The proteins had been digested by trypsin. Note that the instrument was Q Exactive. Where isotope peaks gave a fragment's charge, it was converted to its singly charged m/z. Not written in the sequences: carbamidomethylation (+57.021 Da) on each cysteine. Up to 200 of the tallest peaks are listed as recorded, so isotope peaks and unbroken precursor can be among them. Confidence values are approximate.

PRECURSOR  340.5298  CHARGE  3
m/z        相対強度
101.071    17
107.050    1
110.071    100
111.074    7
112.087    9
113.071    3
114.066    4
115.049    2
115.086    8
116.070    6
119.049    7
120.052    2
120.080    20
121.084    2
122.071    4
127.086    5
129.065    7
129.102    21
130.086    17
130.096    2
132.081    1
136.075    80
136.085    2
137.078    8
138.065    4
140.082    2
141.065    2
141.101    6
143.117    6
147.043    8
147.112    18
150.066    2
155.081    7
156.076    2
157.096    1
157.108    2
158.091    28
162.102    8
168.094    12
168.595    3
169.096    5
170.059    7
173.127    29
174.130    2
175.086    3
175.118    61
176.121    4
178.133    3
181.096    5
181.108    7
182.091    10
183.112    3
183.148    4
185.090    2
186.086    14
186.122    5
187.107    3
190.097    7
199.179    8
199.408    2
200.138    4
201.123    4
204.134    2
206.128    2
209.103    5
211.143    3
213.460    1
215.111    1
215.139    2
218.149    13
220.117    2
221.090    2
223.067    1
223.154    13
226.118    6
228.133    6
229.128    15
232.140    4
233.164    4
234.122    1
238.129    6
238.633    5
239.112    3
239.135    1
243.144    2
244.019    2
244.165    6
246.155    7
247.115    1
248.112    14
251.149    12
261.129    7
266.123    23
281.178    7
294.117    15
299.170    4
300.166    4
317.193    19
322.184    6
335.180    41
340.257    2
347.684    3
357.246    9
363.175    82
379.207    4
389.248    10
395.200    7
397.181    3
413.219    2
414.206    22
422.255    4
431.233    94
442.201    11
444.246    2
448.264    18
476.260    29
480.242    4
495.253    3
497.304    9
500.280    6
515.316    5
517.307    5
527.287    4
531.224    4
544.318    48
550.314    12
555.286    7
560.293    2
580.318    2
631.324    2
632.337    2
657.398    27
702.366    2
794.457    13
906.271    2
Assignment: PGAHLINAAR
Match probability: 99%
Runners-up: none found
Modified residues: none
Precursor mass error: +0.4 ppm
Share of listed intensity explained: 58%
Backbone bonds with an ion: 8 of 9
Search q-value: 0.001
Order not shown by the fragments: P1-G2
Peak assignments: 175.12 y1, 246.16 y2, 317.19 y3, 431.23 y4, 544.32 y5, 657.40 y6, 794.46 y7, 155.08 b2, 226.12 b3, 363.18 b4, 182.09 b4++, 476.26 b5, 238.63 b5++, 157.11 y1-H2O, 158.09 y1-NH3, 229.13 y2-NH3, 300.17 y3-NH3, 414.21 y4-NH3, 527.29 y5-NH3, 127.09 a2, 335.18 a4, 448.26 a5, 101.07 int GA-CO, 129.07 int GA, 181.11 int AH-CO, 186.09 int NA, 200.14 int IN-CO, 209.10 int AH, 223.15 int HL-CO, 228.13 int IN, 251.15 int HL, 266.12 int GAH, 299.17 int INA, 322.18 int AHL, 379.21 int GAHL, 110.07 imm. H, 112.09 imm. R-NH3, 111.07 imm. H 13C, 176.12 y1 13C, 239.14 b5++ 13C